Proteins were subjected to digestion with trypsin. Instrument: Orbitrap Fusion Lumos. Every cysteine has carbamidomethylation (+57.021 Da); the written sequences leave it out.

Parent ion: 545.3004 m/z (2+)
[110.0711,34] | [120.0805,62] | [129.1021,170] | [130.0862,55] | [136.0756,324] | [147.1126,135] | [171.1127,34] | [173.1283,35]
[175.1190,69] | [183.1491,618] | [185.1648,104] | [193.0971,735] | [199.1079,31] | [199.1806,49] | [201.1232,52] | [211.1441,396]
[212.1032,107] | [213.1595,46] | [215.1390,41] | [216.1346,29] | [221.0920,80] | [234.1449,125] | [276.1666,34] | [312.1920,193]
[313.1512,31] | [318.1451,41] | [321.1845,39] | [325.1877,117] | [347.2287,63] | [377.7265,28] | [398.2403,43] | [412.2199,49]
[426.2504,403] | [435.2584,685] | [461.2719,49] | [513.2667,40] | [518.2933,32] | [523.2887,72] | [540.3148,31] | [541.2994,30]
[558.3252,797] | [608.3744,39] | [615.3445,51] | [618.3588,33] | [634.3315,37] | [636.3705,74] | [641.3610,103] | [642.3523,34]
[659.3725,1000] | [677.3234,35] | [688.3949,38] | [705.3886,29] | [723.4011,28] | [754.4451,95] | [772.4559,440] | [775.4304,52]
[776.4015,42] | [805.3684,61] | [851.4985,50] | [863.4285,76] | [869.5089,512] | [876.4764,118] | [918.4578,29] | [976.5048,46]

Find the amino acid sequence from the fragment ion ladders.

For precursor m/z 545.3004 and charge 2+: neutral mass 1088.586 Da.

For the y series, read from the C-terminus and start from water plus a proton (19.018):
y1 147.1126: +128.0948 = K
y2 234.1449: +87.0323 = S
y3 347.2287: +113.0838 = L/I
y4 461.2719: +114.0432 = N
y5 558.3252: +97.0533 = P
y6 659.3725: +101.0473 = T
y7 772.4559: +113.0834 = L/I
y8 869.5089: +97.0530 = P
From the last y ion to the whole peptide (MH+): 220.08 = possibly G + Y (order not shown)

b series, read from the N-terminus, starting from a proton (1.007):
b2 221.0920: +220.0847 = possibly G + Y (order not shown)
b3 318.1451: +97.0531 = P

The steps fix <gap 220.0847>PLTPNLSK, where a mass stands for residues that they leave open. L = Leu or Ile.

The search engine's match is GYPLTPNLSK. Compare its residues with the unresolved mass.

- GY: calculated 220.085, observed 220.0847
The peptide's calculated mass is 1088.587 Da.

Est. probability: 0.99
Marked peaks: y1 = 147.11 | y2 = 234.14 | y3 = 347.23 | y4 = 461.27 | y5 = 558.33 | y6 = 659.37 | y7 = 772.46 | y8 = 869.51 | y8^2+ = 435.26 | b2 = 221.09 | b3 = 318.15 | y1-H2O = 129.10 | y1-NH3 = 130.09 | y2-H2O = 216.13 | y5-H2O = 540.31 | y5-NH3 = 541.30 | y6-H2O = 641.36 | y6-NH3 = 642.35 | y6-H2O^2+ = 321.18 | y7-H2O = 754.45 | y7-H2O^2+ = 377.73 | y8-H2O = 851.50 | y8-H2O^2+ = 426.25 | a2 = 193.10 | int TP-CO = 171.11 | int LS-CO = 173.13 | int PL-CO = 183.15 | int TP = 199.11 | int LS = 201.12 | int PL = 211.14 | int PN = 212.10 | int LT = 215.14 | int PLT = 312.19 | int TPN = 313.15 | int PNL = 325.19 | int PNLS = 412.22 | int PLTPN = 523.29 | int PLTPNL = 636.37 | Imm-Y = 136.08